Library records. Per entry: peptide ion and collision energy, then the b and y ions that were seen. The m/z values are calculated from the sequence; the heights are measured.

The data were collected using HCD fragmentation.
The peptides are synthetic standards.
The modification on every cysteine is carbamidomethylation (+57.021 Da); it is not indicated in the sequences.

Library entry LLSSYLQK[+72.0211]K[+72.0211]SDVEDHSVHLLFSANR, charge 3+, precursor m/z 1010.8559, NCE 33
175.119 42 y1
227.175 68 b2
289.162 9 y2
314.207 19 b3
360.199 12 y3
401.239 24 b4
447.231 40 y4
564.303 18 b5
594.299 81 y5
640.847 47 y11++
677.387 9 b6
698.360 14 y12++
707.383 81 y6
762.881 13 y13++
812.416 24 y14++
820.468 59 y7
869.929 23 y15++
913.445 95 y16++
957.526 97 y8
1013.503 98 y17++
1056.595 35 y9
1113.561 100 y18++
1143.627 63 y10
1177.590 65 y19++
1234.132 48 y20++
1280.686 87 y11
1315.664 22 y21++
1395.713 34 y12
1402.696 39 y23++
1524.755 22 y13
1623.824 13 y14
1738.851 9 y15
1825.883 19 y16

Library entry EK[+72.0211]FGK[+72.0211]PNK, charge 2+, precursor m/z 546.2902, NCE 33
147.113 8 y1
261.156 9 y2
279.666 1 y4++
308.177 1 y5++
330.166 15 b2
358.208 100 y3
381.711 4 y6++
477.234 3 b3
481.769 3 y7++
558.325 9 y4
615.346 38 y5
734.372 2 b5
762.414 78 y6
962.531 1 y7

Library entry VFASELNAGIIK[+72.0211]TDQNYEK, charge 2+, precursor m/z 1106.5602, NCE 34
147.113 55 y1
247.144 86 b2
553.262 49 y4
796.347 58 y6
1097.511 100 y8
1210.595 58 y9
1380.701 62 y11

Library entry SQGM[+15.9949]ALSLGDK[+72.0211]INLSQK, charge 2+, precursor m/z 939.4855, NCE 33
147.113 18 y1
216.098 48 b2
273.119 46 b3
275.171 12 y2
362.203 58 y3
420.155 23 b4
475.287 27 y4
491.192 20 b5
589.330 77 y5
604.276 7 b6
691.308 4 b7
702.414 23 y6
902.531 27 y7
1017.557 20 y8
1074.579 100 y9
1187.663 44 y10
1274.695 92 y11
1387.779 31 y12
1458.816 29 y13

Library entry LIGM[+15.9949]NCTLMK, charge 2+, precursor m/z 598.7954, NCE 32
147.113 88 y1
227.175 45 b2
278.153 35 y2
284.197 24 b3
383.683 21 y6++
391.237 9 y3
431.232 6 b4
485.711 23 y8++
492.285 20 y4
545.275 4 b5
766.359 100 y6
919.438 5 b8
970.415 9 y8
1050.478 3 b9

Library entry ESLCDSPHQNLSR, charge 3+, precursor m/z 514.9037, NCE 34
175.119 24 y1
217.082 9 b2
262.151 15 y2
309.172 1 y5++
330.166 1 b3
375.235 10 y3
377.701 100 y6++
426.228 100 y7++
469.744 32 y8++
489.278 42 y4
527.257 53 y9++
607.273 100 y10++
617.337 81 y5
663.815 15 y11++
707.331 5 y12++
754.395 45 y6
851.448 68 y7
938.480 23 y8
1053.507 18 y9
1213.538 5 y10

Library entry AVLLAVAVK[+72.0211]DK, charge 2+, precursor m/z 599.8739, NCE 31
147.113 35 y1
171.113 100 b2
262.140 18 y2
284.197 75 b3
316.684 1 y5++
397.281 17 b4
462.256 29 y3
468.318 12 b5
561.324 22 y4
567.386 2 b6
632.361 65 y5
638.424 2 b7
731.430 57 y6
802.467 74 y7
915.551 25 y8
1028.635 12 y9
1127.703 1 y10

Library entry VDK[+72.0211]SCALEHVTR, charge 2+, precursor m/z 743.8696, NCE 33
175.119 90 y1
215.103 16 b2
276.167 50 y2
375.235 37 y3
415.219 66 b3
502.251 13 b4
512.294 100 y4
641.337 98 y5
754.421 86 y6
825.458 95 y7
1112.504 16 b9

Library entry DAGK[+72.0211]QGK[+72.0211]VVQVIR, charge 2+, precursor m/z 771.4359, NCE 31
175.119 49 y1
187.071 17 b2
244.093 19 b3
288.203 24 y2
315.148 2 b6++
387.271 18 y3
444.209 20 b4
485.806 1 y8++
514.275 3 b9++
515.330 33 y4
549.835 4 y9++
572.267 6 b5
578.304 1 b10++
614.398 33 y5
629.289 1 b6
649.893 2 y10++
678.404 8 y11++
713.467 28 y6
829.405 2 b7
913.583 16 y7
928.473 3 b8
970.604 100 y8
1098.663 63 y9
1355.801 2 y11
1367.753 1 b12

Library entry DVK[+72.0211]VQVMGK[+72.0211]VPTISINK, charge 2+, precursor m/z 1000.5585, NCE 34
147.113 7 y1
215.103 7 b2
261.156 22 y2
374.240 7 y3
415.219 100 b3
461.272 38 y4
514.287 21 b4
574.356 9 y5
642.346 10 b5
675.404 2 y6
741.414 12 b6
772.456 99 y7
871.525 21 y8
872.455 2 b7
929.476 3 b8
1071.641 4 y9
1128.662 25 y10
1259.703 27 y11
1358.771 10 y12
1486.830 10 y13
1585.898 3 y14

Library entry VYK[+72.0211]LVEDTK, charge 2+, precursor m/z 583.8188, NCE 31
147.113 26 y1
248.160 63 y2
263.139 27 b2
338.207 1 b5++
363.187 29 y3
452.753 5 y7++
463.255 45 b3
492.230 30 y4
534.285 11 y8++
576.339 10 b4
591.298 64 y5
704.383 100 y6
904.499 73 y7
919.477 9 b7
1067.562 15 y8

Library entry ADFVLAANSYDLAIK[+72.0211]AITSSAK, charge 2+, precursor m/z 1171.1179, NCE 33
147.113 100 y1
187.071 36 b2
218.150 11 y2
305.182 9 y3
334.140 54 b3
392.214 9 y4
433.208 29 b4
493.262 17 y5
546.292 13 b5
606.346 15 y6
617.329 8 b6
677.383 24 y7
877.499 23 y8
990.583 11 y9
1061.620 13 y10
1539.826 9 y14
1653.869 11 y15
1724.906 9 y16
1795.944 11 y17

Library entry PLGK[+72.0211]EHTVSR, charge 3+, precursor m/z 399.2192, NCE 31
175.119 21 y1
211.144 12 b2
262.151 18 y2
299.166 2 b5++
300.167 7 y5++
361.219 19 y3
364.688 4 y6++
418.219 3 b7++
462.267 44 y4
464.746 16 y7++
468.282 2 b4
493.257 100 y8++
511.269 1 b9++
549.799 69 y9++
599.326 18 y5
728.369 26 y6
734.383 1 b6
928.485 3 y7
985.506 6 y8

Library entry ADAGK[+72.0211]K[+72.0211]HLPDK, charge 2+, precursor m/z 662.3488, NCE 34
147.113 22 y1
187.071 25 b2
258.108 6 b3
262.140 19 y2
315.130 4 b4
359.193 100 y3
405.229 1 y6++
426.714 1 b7++
472.277 25 y4
505.287 7 y7++
515.246 7 b5
533.798 21 y8++
569.317 42 y9++
589.296 1 b10++
609.336 15 y5
626.830 10 y10++
715.362 6 b6
809.452 24 y6
852.421 26 b7
965.505 24 b8
1009.568 9 y7
1062.558 1 b9
1066.589 21 y8
1137.626 10 y9
1177.585 5 b10
1252.653 2 y10